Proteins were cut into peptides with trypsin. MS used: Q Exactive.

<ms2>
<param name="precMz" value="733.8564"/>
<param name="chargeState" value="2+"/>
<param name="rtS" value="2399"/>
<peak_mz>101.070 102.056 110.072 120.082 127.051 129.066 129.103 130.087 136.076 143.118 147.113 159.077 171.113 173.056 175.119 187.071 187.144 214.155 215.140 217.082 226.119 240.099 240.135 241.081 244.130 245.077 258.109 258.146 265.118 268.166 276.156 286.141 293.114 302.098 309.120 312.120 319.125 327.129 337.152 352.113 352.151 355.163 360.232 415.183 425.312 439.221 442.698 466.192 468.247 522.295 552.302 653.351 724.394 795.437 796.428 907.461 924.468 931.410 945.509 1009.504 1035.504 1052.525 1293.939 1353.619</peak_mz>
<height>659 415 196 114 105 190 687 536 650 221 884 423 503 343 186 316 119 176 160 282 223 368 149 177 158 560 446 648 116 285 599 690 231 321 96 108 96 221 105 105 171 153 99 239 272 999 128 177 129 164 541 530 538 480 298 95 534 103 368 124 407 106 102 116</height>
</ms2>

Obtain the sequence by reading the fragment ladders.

The 2+ precursor ion, m/z 733.8564, has neutral mass 1465.698 Da.

Take water plus a proton (19.018) as the start and read the y series from the C-terminus:
y1 147.113: +128.095 = K
y2 276.156: +129.043 = E
y3 439.221: +163.065 = Y
y4 552.302: +113.081 = L/I
y6 724.394: +172.092 = possibly A + T
y7 795.437: +71.043 = A
y8 924.468: +129.031 = E
y9 1052.525: +128.057 = Q
y 1353.619: +301.094 = possibly D + W
MH+ minus the last y ion: 113.09 = L/I

Reading the b ions from the N-terminus, with a proton (1.007) as the start:
b2 171.113: +170.106 = possibly A + V, or G + L/I
b3 286.141: +115.028 = D
b4 415.183: +129.042 = E

b 171.113 plus y 1353.619 differs from the neutral mass plus two protons by 57.02 = G

Putting the steps together: LGDEQEA{172.092}LYEK. This is not a full sequence. Read L as L or I.

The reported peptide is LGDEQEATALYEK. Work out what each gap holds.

TA accounts for the 172.092 gap (calc. 172.085).
Calculated mass 1465.694 Da; observed 1465.698 Da.

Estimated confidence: 99%
Ions assigned: 101.070 (imm Q), 102.056 (imm E), 129.103 (y1-H2O), 130.087 (y1-NH3), 136.076 (imm Y), 143.118 (a2), 147.113 (y1), 171.113 (b2), 173.056 (internal-GD), 217.082 (internal-DE-CO), 226.119 (internal-ATA-H2O), 240.099 (internal-EQ-H2O), 244.130 (internal-ATA), 245.077 (internal-DE), 258.109 (internal-EQ), 258.146 (a3), 265.118 (internal-YE-CO), 276.156 (y2), 286.141 (b3), 293.114 (internal-YE), 302.098 (internal-GDE), 415.183 (b4), 439.221 (y3), 552.302 (y4), 724.394 (y6), 795.437 (y7), 924.468 (y8), 1035.504 (y9-NH3), 1052.525 (y9), 1353.619 (y12)